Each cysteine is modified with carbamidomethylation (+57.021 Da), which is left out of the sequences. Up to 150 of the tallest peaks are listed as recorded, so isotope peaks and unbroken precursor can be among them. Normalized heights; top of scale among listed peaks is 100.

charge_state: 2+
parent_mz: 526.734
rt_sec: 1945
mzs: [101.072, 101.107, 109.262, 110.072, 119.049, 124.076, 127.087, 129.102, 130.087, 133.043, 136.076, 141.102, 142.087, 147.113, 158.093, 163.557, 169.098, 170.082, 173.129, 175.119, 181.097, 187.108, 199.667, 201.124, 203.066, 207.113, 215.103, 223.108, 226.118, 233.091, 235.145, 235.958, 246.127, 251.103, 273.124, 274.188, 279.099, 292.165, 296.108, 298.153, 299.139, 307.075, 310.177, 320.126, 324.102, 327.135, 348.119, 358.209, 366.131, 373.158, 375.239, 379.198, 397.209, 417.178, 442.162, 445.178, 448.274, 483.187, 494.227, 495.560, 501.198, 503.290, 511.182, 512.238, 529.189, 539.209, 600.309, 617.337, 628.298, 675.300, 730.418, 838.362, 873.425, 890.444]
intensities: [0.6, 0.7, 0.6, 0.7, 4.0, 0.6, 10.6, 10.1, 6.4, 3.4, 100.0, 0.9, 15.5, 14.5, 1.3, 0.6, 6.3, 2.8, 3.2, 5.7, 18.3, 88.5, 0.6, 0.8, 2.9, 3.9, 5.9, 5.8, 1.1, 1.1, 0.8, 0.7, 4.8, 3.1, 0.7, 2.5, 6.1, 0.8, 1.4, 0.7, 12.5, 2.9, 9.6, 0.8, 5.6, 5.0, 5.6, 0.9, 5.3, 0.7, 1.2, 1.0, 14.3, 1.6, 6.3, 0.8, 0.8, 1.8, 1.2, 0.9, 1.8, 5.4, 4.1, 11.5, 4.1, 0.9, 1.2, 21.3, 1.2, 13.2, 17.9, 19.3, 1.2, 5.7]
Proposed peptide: DVYYDSYK 99%
Backbone bonds with an ion: 6 of 7
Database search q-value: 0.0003
Precursor neutral mass: 1051.453 Da
Residues the ladder does not order: D1-V2
Assigned peaks: 101.107 -> imm(K), 129.102 -> y1-H2O, 130.087 -> y1-NH3, 136.076 -> imm(Y), 147.113 -> y1, 187.108 -> a2, 203.066 -> int DS, 215.103 -> b2, 223.108 -> int SY-CO, 233.091 -> int SY-H2O, 251.103 -> int SY, 279.099 -> int YD, 292.165 -> y2-H2O, 299.139 -> int YY-CO, 310.177 -> y2, 327.135 -> int YY, 348.119 -> int YDS-H2O, 366.131 -> int YDS, 379.198 -> y3-H2O, 397.209 -> y3, 442.162 -> int YYD, 494.227 -> y4-H2O, 512.238 -> y4, 675.300 -> y5, 838.362 -> y6

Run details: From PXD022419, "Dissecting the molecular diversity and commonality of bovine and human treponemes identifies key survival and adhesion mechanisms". Comparative genomics of bovine digital dermatitis treponemes, human treponemes and a bovine gastrointestinal treponeme, supported by shotgun proteomics of the sequenced strains grown in routine culture. Proteomes were used to confirm expression of genes unique to bovine strains, such as the phosphate utilisation cluster and the mannuronic acid sugar pathway. Sample conditions: organism: Treponema pedis; material: cell pellet. Proteins were proteolysed with trypsin. Note that the instrument was Q Exactive.